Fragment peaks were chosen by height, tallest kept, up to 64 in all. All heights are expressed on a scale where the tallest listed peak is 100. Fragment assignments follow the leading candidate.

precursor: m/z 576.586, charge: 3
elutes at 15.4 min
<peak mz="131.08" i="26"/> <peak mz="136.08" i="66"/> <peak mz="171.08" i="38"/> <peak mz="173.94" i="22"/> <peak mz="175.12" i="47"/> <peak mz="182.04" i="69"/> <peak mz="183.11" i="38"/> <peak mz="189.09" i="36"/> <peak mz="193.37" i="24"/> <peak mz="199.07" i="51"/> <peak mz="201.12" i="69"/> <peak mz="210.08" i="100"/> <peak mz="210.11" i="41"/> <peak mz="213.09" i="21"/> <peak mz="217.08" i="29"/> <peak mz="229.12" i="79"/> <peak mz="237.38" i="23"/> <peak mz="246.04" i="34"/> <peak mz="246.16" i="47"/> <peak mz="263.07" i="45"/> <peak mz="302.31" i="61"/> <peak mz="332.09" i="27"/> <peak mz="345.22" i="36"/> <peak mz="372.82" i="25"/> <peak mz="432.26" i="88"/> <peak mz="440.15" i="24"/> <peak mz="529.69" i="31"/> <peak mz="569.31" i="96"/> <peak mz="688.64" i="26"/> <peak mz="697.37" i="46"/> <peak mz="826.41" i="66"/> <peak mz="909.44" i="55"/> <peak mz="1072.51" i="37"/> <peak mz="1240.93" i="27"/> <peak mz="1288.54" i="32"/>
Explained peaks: 136.08: immonium Y, 175.12: y1, 189.09: int(SE-28), 199.07: int(SE-18), 201.12: a2, 217.08: int(SE), 229.12: b2, 246.16: y2, 263.07: int(DM[+15.9949]), 345.22: y3, 432.26: y4, 569.31: y5, 697.37: y6, 826.41: y7, 1072.51: y9-64
Shortlist:
  IDM[+15.9949]SEYM[+15.9949]EQHSVAR | 99%
Formula: C70H110N20O27S2
Share of listed intensity explained: 53%
Cleavages seen: 8 of 13
Precursor neutral mass: 1726.736 Da

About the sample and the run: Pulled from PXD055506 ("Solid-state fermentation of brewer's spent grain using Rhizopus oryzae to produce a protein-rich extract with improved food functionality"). Organisms in this study: Hordeum vulgare and Rhizopus arrhizus. Brewer's spent grain, a brewing side stream, was fermented in solid state with the edible fungus Rhizopus oryzae to make a protein-rich extract for food use. Proteomics characterised the protein composition of raw and fermented spent grain and of protein extracts made from fermented and non-fermented grain, including different fermentation times. Experimental condition: treatment: solid-state fermentation with Rhizopus oryzae; material: brewer's spent grain. The proteins had been digested by trypsin. The instrument in this experiment was Q Exactive HF; ions were fragmented by HCD.